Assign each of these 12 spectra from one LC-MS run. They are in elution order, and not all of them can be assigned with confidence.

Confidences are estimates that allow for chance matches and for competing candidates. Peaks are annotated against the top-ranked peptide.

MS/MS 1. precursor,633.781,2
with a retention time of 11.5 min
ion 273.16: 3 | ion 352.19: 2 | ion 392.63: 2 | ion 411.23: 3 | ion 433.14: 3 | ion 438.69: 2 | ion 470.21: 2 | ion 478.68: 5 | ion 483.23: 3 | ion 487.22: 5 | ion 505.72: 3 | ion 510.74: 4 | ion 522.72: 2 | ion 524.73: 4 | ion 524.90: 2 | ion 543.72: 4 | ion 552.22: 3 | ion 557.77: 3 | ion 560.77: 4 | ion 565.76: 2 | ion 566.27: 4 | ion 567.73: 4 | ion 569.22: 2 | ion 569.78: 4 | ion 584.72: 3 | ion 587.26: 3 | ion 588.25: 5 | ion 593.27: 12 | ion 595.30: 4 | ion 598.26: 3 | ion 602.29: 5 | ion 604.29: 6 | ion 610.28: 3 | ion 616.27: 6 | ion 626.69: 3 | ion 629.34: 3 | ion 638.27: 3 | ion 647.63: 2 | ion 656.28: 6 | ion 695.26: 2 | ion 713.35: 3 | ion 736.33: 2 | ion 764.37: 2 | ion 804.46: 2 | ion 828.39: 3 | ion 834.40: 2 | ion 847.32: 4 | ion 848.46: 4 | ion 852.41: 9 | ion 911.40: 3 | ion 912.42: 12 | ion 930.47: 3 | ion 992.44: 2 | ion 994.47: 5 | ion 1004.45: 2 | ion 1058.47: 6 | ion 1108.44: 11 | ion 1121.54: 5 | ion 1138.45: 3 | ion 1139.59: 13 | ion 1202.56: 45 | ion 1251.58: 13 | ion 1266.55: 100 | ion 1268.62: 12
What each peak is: -
Best hit: unknown

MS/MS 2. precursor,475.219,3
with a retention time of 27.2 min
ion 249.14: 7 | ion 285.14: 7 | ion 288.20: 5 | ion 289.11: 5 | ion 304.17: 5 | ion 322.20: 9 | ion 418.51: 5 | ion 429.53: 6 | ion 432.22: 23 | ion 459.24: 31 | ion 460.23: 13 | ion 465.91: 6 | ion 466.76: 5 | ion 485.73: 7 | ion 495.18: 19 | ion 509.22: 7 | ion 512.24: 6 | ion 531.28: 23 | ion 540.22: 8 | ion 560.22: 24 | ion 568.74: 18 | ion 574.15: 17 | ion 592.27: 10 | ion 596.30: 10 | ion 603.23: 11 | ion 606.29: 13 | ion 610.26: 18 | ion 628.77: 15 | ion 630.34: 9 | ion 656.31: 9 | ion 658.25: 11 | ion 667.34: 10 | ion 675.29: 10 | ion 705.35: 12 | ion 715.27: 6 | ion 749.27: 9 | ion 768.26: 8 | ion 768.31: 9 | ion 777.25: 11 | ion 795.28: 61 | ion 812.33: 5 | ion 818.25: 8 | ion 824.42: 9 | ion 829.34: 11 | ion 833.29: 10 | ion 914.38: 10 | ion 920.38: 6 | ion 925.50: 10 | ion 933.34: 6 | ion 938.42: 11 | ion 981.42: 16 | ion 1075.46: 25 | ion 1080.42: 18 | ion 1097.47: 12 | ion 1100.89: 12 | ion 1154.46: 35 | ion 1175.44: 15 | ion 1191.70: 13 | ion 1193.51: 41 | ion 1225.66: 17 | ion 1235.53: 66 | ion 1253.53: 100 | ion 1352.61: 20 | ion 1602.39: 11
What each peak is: 418.51: y10(3+); 459.24: y3; 540.22: y8-H2O(2+); 568.74: y9-H2O(2+); 596.30: y4; 1080.42: y8-NH3; 1154.46: y9; 1235.53: y10-H2O; 1253.53: y10; 1352.61: y11
Best hit: AVVGDAQYHHFR, carrying an aluminium ion in place of three protons (+23.958 Da) at an undetermined site (fairly high, 90%)

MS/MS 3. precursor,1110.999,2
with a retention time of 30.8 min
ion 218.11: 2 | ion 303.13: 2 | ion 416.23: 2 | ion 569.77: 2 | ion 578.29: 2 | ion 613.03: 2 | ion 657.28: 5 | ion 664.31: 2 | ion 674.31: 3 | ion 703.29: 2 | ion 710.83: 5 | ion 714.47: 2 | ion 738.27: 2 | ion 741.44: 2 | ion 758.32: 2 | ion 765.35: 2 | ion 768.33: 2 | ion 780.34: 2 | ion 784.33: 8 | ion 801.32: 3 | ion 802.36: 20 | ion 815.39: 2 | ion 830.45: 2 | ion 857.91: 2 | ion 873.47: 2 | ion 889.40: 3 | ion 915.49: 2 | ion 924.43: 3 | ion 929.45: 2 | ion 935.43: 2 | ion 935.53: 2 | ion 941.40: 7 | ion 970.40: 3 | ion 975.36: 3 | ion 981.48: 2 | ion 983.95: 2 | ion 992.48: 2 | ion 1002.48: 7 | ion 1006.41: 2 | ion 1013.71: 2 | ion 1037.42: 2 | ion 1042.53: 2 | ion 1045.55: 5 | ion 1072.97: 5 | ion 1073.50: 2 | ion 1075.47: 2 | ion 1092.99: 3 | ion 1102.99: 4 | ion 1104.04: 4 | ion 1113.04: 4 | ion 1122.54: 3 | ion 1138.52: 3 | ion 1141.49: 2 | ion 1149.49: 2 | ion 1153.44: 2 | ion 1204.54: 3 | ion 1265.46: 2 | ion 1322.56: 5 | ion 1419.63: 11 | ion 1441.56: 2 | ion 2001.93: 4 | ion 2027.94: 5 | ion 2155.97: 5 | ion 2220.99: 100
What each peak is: 657.28: b6-NH3; 674.31: b6; 802.36: b7; 970.40: y10; 1419.63: y15; 2220.99: precursor
Best hit: VSEEQTQPPSPAGAGM[Oxidation]STAM[Oxidation]GR (very low, 25%) or something else (medium, 75%)

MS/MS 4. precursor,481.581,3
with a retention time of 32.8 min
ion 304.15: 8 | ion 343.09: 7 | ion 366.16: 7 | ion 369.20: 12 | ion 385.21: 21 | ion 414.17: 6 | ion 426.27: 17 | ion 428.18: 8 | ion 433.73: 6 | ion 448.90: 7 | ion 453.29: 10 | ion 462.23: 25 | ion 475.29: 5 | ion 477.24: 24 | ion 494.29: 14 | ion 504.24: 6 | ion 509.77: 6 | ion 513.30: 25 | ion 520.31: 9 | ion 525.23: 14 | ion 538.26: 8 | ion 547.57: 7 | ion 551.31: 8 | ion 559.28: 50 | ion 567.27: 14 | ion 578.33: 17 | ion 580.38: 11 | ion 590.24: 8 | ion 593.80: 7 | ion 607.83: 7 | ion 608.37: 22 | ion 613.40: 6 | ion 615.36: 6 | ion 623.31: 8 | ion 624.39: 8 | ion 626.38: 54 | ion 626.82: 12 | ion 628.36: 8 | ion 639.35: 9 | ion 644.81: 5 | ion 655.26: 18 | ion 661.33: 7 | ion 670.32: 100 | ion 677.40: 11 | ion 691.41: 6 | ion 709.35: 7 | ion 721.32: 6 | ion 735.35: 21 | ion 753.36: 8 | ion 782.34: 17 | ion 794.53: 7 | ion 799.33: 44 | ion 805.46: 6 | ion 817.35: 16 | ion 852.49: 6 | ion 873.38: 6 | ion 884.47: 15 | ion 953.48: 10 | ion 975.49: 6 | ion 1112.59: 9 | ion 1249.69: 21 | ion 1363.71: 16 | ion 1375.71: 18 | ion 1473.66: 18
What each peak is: 426.27: b4; 433.73: b8-H2O(2+); 462.23: y4; 513.30: b5; 559.28: y5; 670.32: y6; 799.33: y7-H2O; 817.35: y7
Best hit: KPTVSIM[Oxidation]E[Dehydrated]PGETR (fairly high, 90%)

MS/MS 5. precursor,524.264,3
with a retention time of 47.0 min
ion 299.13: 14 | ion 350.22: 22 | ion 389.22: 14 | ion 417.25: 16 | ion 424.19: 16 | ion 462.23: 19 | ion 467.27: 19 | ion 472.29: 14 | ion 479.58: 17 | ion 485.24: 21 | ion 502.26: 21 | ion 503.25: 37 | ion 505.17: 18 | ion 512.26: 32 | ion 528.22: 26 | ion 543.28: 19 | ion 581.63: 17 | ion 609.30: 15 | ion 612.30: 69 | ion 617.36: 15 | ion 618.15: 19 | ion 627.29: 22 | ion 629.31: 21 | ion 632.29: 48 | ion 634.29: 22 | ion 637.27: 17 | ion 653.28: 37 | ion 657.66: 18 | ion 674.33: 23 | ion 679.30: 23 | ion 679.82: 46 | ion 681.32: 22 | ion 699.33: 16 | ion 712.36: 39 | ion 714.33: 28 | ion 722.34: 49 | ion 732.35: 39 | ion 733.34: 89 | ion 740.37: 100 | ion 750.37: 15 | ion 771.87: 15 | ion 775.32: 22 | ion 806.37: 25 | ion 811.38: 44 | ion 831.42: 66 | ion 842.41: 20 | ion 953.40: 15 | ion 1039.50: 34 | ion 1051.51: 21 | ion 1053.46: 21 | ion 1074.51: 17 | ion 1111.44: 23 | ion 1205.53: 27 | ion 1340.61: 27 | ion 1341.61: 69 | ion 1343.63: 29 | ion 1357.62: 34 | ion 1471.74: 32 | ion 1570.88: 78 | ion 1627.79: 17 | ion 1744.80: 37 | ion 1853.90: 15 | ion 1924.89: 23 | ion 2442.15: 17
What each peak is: 350.22: b3; 502.26: y5-H2O; 503.25: y5-NH3; 528.22: internal HFDQ; 632.29: y6-NH3; 679.82: y12(2+); 714.33: y7-H2O; 732.35: y7; 740.37: b6; 831.42: y8; 1051.51: b9; 1074.51: y10; 1340.61: y12-H2O; 1341.61: y12-NH3; 1471.74: y13
Best hit: VLHFDQVT[Dehydrated]ENTTGK (low, 60%) or VLHFDQVTENT[Dehydrated]TGK (very low, 15%) or VLHFDQVTENTT[Dehydrated]GK (very low, 15%) or something else (very low, 10%)
Localization is not certain.

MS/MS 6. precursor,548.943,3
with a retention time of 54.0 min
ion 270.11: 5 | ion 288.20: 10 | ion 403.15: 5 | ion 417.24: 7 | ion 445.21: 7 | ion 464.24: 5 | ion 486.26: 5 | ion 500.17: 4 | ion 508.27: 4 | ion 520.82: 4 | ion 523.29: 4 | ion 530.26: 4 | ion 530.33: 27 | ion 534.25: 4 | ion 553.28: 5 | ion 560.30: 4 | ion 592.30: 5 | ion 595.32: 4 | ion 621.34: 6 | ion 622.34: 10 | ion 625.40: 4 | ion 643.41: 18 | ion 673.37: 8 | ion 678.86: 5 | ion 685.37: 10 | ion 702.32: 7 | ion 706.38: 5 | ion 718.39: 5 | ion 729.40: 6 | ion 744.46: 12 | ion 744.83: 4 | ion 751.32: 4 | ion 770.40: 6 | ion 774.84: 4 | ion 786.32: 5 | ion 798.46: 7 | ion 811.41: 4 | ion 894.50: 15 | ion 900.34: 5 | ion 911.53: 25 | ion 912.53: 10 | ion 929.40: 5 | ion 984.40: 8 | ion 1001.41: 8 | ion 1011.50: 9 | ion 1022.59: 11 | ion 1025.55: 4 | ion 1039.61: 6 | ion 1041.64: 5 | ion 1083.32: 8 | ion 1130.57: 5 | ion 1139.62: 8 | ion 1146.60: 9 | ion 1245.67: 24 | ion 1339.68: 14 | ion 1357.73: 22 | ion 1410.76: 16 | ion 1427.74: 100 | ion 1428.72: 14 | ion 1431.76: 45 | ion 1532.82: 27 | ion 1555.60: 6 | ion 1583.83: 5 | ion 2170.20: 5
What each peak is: 270.11: b3-H2O; 288.20: y2; 403.15: b4; 417.24: y3; 520.82: y9(2+); 530.33: y4; 625.40: y5-H2O; 643.41: y5; 744.46: y6; 798.46: y7-NH3; 894.50: y8-H2O; 912.53: y8; 984.40: b10-H2O; 1022.59: y9-H2O; 1339.68: y12-H2O; 1428.72: y13
Best hit: SEADSDKN[Ammonia-loss]ATILELR (medium, 65%) or something else (very low, 35%)

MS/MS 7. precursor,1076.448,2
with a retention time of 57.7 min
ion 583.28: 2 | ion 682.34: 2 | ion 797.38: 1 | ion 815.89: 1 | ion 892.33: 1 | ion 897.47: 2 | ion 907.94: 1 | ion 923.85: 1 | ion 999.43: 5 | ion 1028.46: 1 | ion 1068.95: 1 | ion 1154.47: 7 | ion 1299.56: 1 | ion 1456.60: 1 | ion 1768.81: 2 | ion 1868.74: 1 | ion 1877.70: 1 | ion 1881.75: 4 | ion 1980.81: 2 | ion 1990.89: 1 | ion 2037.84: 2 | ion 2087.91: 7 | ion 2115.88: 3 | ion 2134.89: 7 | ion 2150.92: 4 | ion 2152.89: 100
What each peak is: 583.28: y5; 682.34: y6; 797.38: y7; 892.33: b10-H2O; 999.43: y9; 1299.56: y13; 1881.75: y19; 1980.81: y20; 2037.84: y21
Best hit: NGVGTSSSM[Dioxidation]GSGVSDDVFSSSR (very low, 35%) or something else (medium, 65%)

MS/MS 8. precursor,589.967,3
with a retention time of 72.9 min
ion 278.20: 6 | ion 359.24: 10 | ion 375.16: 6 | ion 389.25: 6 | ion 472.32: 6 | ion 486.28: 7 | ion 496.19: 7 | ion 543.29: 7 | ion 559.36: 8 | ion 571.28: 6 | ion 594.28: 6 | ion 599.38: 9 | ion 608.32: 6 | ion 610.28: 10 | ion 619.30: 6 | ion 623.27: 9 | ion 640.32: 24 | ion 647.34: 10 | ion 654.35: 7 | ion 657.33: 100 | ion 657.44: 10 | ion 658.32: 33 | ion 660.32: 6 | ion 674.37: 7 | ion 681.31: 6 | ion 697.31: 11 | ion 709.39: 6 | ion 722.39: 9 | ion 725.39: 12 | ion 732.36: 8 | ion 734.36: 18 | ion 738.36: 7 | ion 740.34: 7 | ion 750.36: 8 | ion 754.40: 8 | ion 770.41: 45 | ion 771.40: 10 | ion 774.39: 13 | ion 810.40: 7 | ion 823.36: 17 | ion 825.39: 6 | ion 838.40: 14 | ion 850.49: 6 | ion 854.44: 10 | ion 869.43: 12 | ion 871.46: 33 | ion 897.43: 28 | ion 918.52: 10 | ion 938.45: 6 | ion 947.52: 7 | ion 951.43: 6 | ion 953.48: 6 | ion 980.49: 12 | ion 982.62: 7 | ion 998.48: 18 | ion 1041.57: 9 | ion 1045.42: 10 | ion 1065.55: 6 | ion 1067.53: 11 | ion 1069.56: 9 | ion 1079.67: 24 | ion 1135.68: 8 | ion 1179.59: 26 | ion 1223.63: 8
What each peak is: 359.24: y3; 389.25: b3; 543.29: y5; 647.34: b5; 657.33: y6; 681.31: y12-H2O(2+); 734.36: b6; 738.36: y13-NH3(2+); 770.41: y7; 854.44: y8-NH3; 869.43: a7; 871.46: y8; 897.43: b7; 980.49: b8-H2O; 998.48: b8
Best hit: FKLEESYTLNSD[Dehydrated]LAR (low, 55%) or FKLEESYTLNS[Dehydrated]DLAR (very low, 35%)
Localization is not certain.

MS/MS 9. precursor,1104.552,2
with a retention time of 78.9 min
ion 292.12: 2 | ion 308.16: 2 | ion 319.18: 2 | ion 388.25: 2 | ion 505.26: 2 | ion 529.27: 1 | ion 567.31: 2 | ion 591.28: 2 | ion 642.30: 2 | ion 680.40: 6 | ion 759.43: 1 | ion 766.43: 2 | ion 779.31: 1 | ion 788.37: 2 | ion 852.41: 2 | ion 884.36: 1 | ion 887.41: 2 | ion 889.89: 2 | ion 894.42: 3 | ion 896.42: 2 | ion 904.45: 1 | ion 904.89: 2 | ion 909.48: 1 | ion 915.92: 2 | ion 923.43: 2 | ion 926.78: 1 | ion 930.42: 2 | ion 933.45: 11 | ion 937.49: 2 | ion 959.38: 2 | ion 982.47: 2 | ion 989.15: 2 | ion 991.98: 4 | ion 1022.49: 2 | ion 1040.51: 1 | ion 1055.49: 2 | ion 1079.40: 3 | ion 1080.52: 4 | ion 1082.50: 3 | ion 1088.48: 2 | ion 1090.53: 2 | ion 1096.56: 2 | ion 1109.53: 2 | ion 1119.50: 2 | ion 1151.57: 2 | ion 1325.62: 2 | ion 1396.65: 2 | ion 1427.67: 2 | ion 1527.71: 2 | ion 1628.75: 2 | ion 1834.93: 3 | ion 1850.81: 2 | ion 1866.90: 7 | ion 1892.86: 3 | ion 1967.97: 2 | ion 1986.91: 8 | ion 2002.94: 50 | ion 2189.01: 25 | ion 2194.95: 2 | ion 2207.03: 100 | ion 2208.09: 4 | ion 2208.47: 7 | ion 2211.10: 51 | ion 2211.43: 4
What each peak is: 388.25: y3; 567.31: b5; 680.40: b6; 933.45: y16(2+); 982.47: y17-NH3(2+); 1151.57: b10-H2O; 1396.65: y12-NH3; 1527.71: y13
Best hit: ILDPQINNNFGQSNTYQLK via the M+1 peak (low, 50%) or something else (low, 50%)

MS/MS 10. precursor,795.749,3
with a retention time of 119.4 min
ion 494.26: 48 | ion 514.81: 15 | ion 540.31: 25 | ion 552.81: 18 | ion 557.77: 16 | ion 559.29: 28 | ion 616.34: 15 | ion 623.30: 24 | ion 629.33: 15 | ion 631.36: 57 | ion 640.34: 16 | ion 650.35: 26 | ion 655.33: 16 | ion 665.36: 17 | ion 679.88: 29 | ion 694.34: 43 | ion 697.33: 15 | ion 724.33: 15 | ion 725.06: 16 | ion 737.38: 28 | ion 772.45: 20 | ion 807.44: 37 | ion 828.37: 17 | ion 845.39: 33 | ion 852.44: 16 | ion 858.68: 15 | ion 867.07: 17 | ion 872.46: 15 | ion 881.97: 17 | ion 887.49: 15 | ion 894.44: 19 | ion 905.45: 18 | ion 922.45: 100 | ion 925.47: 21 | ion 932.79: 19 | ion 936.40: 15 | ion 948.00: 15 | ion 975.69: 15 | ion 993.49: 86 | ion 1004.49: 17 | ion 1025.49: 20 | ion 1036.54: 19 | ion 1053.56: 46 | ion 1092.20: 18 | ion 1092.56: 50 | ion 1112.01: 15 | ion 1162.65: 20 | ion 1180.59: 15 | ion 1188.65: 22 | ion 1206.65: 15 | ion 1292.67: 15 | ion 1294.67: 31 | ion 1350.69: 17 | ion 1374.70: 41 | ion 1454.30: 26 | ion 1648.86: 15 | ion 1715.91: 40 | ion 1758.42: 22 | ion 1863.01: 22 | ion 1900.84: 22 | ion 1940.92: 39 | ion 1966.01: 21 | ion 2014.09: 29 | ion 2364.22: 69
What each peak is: 494.26: y4; 623.30: y5; 650.35: b6; 694.34: y6; 852.44: b7; 881.97: b17(2+); 905.45: b8-H2O; 922.45: y8; 993.49: y9; 1036.54: b9; 1092.56: y10; 1188.65: b11-H2O; 1206.65: b11; 1292.67: y12
Best hit: LKGYTSW[Oxidation]AIGLSVADLAESIM[Oxidation]K (fairly high, 90%)

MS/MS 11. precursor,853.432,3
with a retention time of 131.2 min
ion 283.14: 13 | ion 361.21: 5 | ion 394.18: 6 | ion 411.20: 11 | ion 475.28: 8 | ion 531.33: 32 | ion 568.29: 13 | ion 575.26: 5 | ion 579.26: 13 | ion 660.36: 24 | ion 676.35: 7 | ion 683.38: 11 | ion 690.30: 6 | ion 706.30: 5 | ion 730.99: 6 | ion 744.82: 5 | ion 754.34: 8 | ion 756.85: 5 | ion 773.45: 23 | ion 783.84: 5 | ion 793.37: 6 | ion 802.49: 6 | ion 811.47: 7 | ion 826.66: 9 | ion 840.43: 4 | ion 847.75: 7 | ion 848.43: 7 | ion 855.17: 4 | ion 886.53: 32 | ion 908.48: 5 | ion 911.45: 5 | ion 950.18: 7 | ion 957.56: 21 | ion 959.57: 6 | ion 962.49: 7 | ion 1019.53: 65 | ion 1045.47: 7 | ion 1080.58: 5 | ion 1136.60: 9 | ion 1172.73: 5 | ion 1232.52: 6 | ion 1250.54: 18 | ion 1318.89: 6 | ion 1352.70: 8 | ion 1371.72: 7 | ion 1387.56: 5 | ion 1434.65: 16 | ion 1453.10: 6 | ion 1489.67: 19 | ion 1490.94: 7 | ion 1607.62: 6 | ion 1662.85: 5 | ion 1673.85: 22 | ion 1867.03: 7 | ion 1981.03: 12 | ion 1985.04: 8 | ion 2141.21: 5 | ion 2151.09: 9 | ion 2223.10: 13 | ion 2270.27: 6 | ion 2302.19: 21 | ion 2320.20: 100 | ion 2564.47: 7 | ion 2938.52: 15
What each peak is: -
Best hit: unknown

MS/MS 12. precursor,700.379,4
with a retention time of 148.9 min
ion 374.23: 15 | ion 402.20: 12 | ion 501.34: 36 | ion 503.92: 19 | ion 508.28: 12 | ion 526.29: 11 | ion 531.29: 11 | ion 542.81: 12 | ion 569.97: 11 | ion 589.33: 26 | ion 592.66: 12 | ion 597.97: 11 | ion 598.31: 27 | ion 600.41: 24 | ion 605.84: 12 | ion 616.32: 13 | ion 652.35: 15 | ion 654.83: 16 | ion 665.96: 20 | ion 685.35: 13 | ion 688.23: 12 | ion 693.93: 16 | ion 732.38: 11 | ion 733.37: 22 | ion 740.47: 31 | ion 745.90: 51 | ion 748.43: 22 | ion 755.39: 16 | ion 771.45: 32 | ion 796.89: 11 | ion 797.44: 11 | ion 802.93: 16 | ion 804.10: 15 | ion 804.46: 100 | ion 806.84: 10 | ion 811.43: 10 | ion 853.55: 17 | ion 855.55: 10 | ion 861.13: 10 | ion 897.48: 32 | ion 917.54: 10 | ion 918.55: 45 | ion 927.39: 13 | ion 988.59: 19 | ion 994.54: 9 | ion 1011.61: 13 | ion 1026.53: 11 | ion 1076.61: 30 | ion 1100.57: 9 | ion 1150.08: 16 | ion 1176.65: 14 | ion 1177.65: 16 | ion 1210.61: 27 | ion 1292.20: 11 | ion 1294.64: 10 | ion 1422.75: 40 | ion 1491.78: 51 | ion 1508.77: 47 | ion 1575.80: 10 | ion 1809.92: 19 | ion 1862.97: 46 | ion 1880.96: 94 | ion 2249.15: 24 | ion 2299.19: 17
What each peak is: -
Best hit: no peptide assigned

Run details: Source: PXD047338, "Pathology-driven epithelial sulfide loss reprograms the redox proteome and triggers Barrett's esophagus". The biological source of the sample is Homo sapiens. The study examines protein persulfidation and total proteome changes in esophageal epithelium across healthy squamous, reflux-exposed (GERD) and metaplastic (Barrett's esophagus) tissue from patients. Experimental models altering hydrogen sulfide levels are also used. Recorded for this sample: material: esophageal biopsy. Cleaved with trypsin. The spectra were recorded on timsTOF Pro 2.